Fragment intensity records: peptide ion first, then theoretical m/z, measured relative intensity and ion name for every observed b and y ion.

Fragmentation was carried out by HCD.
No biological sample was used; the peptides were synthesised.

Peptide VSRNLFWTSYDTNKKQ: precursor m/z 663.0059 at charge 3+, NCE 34
147.076 100 y1
187.108 10 b2
275.171 11 y2
309.682 5 y5 2+
367.196 6 y6 2+
403.266 13 y3
448.727 9 y7 2+
452.245 9 b7 2+
457.252 7 b4
492.243 6 y8 2+
517.309 9 y4
570.336 24 b5
618.357 15 y5
717.404 65 b6
733.384 21 y6
896.447 15 y7
903.484 25 b7
983.479 18 y8
1084.527 13 y9

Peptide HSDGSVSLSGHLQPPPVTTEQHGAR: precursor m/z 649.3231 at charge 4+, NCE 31
175.119 7 y1
220.622 4 y4 2+
225.098 12 b2
246.156 2 y2
284.651 2 y5 2+
303.178 11 y3
335.643 1 b7 2+
340.125 2 b3
349.172 2 y6 2+
399.696 7 y7 2+
430.558 3 y12 3+
435.701 2 b9 2+
435.878 9 b13 3+
440.236 15 y4
450.220 11 y8 2+
468.229 10 b14 3+
484.179 1 b5
500.579 3 b15 3+
532.741 20 b11 2+
532.930 1 b16 3+
548.281 6 y10 2+
556.625 2 y15 3+
568.295 13 y5
583.247 4 b6
589.283 13 b12 2+
596.807 25 y11 2+
599.636 2 b18 3+
645.333 77 y12 2+
653.313 100 b13 2+
670.279 2 b7
697.338 11 y6
701.839 7 b14 2+
709.363 2 y13 2+
750.365 4 b15 2+
752.389 2 y22 3+
783.363 2 b8
798.385 15 y7
807.391 2 b24 3+
834.434 3 y15 2+
848.426 7 b17 2+
870.395 3 b9
899.433 21 y8
927.417 4 b10
998.501 5 y9
1006.519 3 y19 2+
1064.476 1 b11
1095.554 10 y10
1192.607 4 y11
1289.660 4 y12
1305.618 7 b13
1402.671 1 b14

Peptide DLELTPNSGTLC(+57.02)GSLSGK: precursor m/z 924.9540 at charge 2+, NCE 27
147.113 1 y1
204.134 3 y2
229.118 15 b2
291.166 5 y3
358.161 35 b3
404.250 2 y4
471.245 17 b4
491.282 1 y5
548.304 5 y6
572.293 22 b5
639.311 34 y13 2+
669.345 1 b6
689.835 14 y14 2+
708.334 7 y7
746.377 2 y15 2+
810.898 1 y16 2+
821.419 3 y8
870.420 1 b8
922.466 2 y9
927.442 1 b9
979.488 6 y10
1028.490 1 b10
1066.520 5 y11
1180.563 4 y12
1277.615 100 y13
1301.604 1 b12
1378.663 21 y14
1491.747 4 y15
1620.790 1 y16